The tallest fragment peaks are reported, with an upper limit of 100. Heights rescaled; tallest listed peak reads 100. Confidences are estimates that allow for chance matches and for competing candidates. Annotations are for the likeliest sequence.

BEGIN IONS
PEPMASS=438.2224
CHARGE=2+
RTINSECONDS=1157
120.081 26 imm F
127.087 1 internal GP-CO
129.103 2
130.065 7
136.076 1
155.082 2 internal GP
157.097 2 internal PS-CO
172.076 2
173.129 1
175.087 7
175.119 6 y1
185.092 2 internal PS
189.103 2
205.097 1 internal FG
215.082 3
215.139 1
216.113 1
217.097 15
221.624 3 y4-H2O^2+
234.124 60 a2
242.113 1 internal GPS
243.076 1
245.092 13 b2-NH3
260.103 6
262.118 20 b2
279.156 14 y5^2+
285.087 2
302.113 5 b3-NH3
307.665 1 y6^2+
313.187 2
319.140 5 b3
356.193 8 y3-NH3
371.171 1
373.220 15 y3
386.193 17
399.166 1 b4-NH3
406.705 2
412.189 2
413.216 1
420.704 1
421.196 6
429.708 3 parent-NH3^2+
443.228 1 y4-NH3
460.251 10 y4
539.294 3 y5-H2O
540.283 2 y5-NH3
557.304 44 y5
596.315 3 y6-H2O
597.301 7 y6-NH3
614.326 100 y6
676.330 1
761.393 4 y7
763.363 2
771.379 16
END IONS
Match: NFGPSPTR
Confidence: 0.99
Precursor mass error: +0.6 ppm; Order not shown by the fragments: P6-T7

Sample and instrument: The sample: run type: standard. How were the ions fragmented? By HCD. The sample consists of synthetic peptides.